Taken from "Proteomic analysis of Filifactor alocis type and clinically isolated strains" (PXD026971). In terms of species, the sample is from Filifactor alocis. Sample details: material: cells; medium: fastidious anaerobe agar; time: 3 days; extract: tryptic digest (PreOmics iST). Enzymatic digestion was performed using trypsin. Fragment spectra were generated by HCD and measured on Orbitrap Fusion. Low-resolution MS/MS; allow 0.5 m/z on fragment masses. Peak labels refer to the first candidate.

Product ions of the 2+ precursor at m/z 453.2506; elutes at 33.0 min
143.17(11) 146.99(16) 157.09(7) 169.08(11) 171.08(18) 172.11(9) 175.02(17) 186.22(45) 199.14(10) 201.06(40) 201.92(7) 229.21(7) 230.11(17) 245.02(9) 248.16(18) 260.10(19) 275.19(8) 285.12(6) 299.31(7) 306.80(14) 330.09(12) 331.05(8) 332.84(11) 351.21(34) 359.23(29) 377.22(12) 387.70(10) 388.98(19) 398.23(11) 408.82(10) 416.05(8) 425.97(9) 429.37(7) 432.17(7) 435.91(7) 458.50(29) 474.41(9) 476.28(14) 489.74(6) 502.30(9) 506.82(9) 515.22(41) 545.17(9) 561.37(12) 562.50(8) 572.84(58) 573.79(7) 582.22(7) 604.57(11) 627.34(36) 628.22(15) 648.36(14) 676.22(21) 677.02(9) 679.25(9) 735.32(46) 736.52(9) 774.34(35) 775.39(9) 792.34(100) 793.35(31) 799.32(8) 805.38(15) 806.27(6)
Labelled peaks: 146.99: y1, 171.08: b2, 230.11: a3, 260.10: y2, 359.23: y3, 432.17: b5, 561.37: y5, 648.36: y6, 735.32: y7, 792.34: y8, 793.35: y8 13C
Matches:
1. LGSSSDVIK, secure
Formula: C38H68N10O15
Calculated mass: 904.4866 Da
Error: +0.1 ppm
Share of listed intensity explained: 29%
Cleavages seen: 8 of 8
From protein: Lipoprotein (HMPREF0389_00872, D6GQ97)
Protein's organism: Filifactor alocis
Neutral mass: 904.487 Da
Residues whose order the peaks leave open: none